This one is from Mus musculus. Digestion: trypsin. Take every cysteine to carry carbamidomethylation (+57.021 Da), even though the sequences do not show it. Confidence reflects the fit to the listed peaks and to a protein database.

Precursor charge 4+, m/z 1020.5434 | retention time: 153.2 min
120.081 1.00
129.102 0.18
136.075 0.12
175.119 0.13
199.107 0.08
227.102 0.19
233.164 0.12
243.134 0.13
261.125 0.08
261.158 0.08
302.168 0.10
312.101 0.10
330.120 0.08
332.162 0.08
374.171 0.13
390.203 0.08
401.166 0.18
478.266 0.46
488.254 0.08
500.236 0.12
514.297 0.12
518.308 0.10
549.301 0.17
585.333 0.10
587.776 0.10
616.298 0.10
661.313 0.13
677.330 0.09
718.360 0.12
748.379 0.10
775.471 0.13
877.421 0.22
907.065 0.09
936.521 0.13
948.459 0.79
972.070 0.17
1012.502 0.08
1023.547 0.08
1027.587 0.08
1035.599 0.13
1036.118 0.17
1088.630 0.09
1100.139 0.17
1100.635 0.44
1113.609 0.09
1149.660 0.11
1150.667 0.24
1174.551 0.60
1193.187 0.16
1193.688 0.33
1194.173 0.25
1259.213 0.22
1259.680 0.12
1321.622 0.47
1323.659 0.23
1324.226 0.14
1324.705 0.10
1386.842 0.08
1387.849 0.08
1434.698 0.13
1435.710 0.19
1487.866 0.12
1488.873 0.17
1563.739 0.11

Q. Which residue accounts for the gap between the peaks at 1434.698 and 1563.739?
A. The spacing comes out at 129.041. That corresponds to glutamate (E), residue mass 129.043.

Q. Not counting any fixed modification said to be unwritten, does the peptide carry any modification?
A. Yes, modified as follows: cyclisation to pyroglutamate on the N-terminus.

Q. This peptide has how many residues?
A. The peptide has 37 residues.

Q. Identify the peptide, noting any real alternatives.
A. [-17.0265]-QFAPIHAEAPEFIEMSVEQEILVTGIKVVDLLAPYAK, probability 0.99

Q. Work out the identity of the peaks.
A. 478.27 y4; 549.30 y5; 775.47 y7; 1088.63 y10; 1386.84 y13; 1487.87 y14; 907.07 y17 2+; 1035.60 y19 2+; 1100.14 y20 2+; 1149.66 y21 2+; 1193.19 y22 2+; 677.33 b6; 748.38 b7; 877.42 b8; 948.46 b9; 1174.55 b11; 587.78 b11 2+; 1321.62 b12; 661.31 b12 2+; 1434.70 b13; 1563.74 b14; 129.10 y1-H2O; 199.11 PE-CO internal; 227.10 PE internal; 233.16 FI-CO internal; 243.13 IE internal; 261.13 PY internal; 261.16 FI internal; 332.16 APY internal; 374.17 PEF internal; 390.20 EFI internal; 500.24 EQEI internal; 616.30 PEFIE internal; 120.08 imm(F); 136.08 imm(Y); 1193.69 y22 2+ 13C; 1387.85 y13 13C; 1435.71 b13 13C; 1488.87 y14 13C